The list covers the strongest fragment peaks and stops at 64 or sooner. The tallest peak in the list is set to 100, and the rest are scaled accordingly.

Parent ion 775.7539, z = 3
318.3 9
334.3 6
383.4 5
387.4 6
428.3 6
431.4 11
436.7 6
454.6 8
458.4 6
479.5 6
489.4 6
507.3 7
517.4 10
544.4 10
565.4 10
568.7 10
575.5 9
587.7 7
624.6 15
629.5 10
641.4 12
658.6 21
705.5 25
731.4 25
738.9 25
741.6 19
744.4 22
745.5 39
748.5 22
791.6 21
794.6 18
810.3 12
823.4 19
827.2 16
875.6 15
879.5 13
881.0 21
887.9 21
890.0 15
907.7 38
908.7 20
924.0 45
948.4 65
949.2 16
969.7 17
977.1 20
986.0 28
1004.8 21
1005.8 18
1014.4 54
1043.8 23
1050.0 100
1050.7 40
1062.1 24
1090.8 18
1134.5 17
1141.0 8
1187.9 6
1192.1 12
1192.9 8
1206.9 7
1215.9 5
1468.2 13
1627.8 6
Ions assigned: nothing assigned
Candidates, best first: no reliable match

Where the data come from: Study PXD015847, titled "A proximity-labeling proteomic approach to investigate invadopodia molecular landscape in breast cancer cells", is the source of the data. Sample from Homo sapiens. The sample: strain: MDA-MB-231; material: cells; extract: avidin pulldown of biotinylated proteins. Proteolytic enzyme: trypsin. Instrument: LTQ Orbitrap Velos. Fragments were measured at unit resolution, so match them within 0.5 m/z.